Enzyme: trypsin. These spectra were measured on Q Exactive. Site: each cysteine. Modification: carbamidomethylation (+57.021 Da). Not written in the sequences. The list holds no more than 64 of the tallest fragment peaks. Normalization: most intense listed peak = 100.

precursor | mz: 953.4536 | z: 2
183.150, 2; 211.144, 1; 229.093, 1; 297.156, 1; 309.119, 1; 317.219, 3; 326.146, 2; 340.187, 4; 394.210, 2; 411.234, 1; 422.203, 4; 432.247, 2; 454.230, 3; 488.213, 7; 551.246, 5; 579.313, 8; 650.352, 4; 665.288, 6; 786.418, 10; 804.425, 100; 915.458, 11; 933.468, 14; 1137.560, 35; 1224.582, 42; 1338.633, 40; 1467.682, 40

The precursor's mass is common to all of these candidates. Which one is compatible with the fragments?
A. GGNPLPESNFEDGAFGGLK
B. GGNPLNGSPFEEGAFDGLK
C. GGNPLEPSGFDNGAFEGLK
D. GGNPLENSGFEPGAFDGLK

Answer: D, GGNPLENSGFEPGAFDGLK. b and y ions with a match: 4 for A, 7 for B, 5 for C and 12 for D.

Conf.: 0.99
Interpreted peaks:
317.219  y3+
432.247  y4+
579.313  y5+
650.352  y6+
804.425  y8+
933.468  y9+
1137.560  y11+
1224.582  y12+
1338.633  y13+
1467.682  y14+
229.093  b3+
326.146  b4+
786.418  y8-H2O+
915.458  y9-H2O+
309.119  b4-NH3+
422.203  b5-NH3+
551.246  b6-NH3+
665.288  b7-NH3+
183.150  internal PL-CO
211.144  internal PL
340.187  internal PLE
454.230  internal NPLE
488.213  internal PGAFD